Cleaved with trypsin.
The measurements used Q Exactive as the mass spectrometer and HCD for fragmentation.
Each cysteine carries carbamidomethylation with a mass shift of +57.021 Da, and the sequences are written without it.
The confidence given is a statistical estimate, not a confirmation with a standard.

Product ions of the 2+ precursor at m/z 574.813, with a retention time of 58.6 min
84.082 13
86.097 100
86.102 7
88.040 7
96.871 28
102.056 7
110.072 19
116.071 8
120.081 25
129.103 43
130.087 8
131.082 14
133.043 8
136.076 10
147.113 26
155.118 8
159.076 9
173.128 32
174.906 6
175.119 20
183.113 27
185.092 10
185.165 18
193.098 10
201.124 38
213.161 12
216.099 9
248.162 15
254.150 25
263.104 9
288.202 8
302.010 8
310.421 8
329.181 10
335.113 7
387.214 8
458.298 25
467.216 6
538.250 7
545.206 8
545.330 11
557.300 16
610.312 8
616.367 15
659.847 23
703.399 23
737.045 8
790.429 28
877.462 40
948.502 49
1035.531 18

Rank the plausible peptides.
LSASSSASPITK (prob. 99%)

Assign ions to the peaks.
m/z 147.113: y1
m/z 248.162: y2
m/z 458.298: y4
m/z 545.330: y5
m/z 616.367: y6
m/z 703.399: y7
m/z 790.429: y8
m/z 877.462: y9
m/z 948.502: y10
m/z 1035.531: y11
m/z 201.124: b2
m/z 129.103: y1-18
m/z 130.087: y1-17
m/z 183.113: b2-18
m/z 254.150: b3-18
m/z 173.128: a2
m/z 131.082: internal SA-28
m/z 159.076: internal SA
m/z 185.092: internal SP
m/z 84.082: K-17 immonium
m/z 86.097: L/I immonium

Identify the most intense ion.
m/z 86.097 is assigned as L/I immonium, that is, the immonium ion of leucine or isoleucine.

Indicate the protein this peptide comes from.
Magnesium transporter ALR1 (ALR1, Q08269), residues 169 to 180.

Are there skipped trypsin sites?
None were missed.